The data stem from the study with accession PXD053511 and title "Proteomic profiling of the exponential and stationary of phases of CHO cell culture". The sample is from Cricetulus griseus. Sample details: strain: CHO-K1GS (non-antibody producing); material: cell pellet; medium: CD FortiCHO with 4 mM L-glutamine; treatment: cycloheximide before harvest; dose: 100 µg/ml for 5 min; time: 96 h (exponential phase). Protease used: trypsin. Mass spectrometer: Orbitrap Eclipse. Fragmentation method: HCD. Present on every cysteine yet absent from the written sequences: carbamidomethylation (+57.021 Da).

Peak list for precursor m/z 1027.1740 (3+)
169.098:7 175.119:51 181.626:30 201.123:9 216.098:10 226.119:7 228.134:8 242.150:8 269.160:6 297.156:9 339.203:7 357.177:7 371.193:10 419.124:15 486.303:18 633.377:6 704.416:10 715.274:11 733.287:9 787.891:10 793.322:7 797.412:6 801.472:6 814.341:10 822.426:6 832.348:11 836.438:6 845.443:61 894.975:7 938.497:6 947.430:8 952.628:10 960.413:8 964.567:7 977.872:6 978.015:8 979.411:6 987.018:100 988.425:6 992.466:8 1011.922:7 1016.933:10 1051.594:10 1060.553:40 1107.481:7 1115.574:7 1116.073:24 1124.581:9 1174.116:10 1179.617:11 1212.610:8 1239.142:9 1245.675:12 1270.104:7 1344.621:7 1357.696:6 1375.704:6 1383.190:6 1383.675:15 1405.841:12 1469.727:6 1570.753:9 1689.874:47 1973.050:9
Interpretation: GGTVCEEVQFPSVPAFEGHSFLAFPTLR (0.99)
Modified residues: only the fixed ones; Molecular formula: C141H207N35O41S; Calculated monoisotopic mass: 3078.4909 Da; Bond coverage: 15 of 27; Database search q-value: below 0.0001
Fragment assignments: 175.119 = y1, 486.303 = y4, 633.377 = y5, 704.416 = y6, 964.567 = y8, 1051.594 = y9, 1245.675 = y11, 1689.874 = y15, 845.443 = y15^2+, 894.975 = y16^2+, 938.497 = y17^2+, 987.018 = y18^2+, 1060.553 = y19^2+, 1124.581 = y20^2+, 1174.116 = y21^2+, 216.098 = b3, 733.287 = b7, 832.348 = b8, 960.413 = b9, 1107.481 = b10, 1357.696 = y12-NH3, 836.438 = y15-H2O^2+, 978.015 = y18-H2O^2+, 1115.574 = y20-H2O^2+, 1116.073 = y20-NH3^2+, 297.156 = b4-H2O, 715.274 = b7-H2O, 814.341 = b8-H2O, 169.098 = internal-PA, 201.123 = internal-TV, 228.134 = internal-VQ, 357.177 = internal-EVQ, 419.124 = internal-CEE